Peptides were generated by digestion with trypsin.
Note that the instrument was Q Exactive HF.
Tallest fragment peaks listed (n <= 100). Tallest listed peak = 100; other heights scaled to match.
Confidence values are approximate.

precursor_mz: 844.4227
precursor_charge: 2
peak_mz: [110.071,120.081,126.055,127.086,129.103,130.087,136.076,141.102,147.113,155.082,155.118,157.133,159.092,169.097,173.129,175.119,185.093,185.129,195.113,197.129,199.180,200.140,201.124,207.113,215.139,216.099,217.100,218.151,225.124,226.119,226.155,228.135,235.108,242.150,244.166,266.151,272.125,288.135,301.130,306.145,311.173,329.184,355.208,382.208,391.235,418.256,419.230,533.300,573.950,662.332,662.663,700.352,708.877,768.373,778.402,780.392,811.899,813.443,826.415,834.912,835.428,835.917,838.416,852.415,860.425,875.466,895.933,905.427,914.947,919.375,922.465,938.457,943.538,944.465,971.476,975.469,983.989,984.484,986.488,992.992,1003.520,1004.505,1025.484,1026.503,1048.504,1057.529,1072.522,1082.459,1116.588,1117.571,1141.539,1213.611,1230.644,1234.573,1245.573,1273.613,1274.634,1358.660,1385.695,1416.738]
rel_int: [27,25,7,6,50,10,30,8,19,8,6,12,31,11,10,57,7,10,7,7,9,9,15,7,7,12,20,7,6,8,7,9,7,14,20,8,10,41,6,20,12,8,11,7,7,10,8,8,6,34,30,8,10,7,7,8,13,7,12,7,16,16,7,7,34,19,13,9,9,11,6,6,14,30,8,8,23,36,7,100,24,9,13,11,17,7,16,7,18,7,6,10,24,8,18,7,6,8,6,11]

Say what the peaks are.
- 175.119: y1+
- 533.300: y4+
- 875.466: y7+
- 1003.520: y8+
- 1116.588: y9+
- 1230.644: y10+
- 1416.738: y11+
- 708.877: y11++
- 272.125: b3+
- 986.488: y8-NH3+
- 1213.611: y10-NH3+
- 700.352: y11-NH3++
- 778.402: y13-NH3++
- 835.428: prec-H2O++
- 835.917: prec-NH3++
- 159.092: imm. W

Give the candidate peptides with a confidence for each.
#1 DGVWNLQNEVTKER - 95%
Likely also present: ISQLGYSC(cam)FYIHAK (2+), giving y1+ 147.113, b2+ 201.124, y2+ 218.151, b3+ 329.184, y3+ 355.208, y7+ 938.457, y8+ 1025.484, y10+ 1245.573, y11+ 1358.660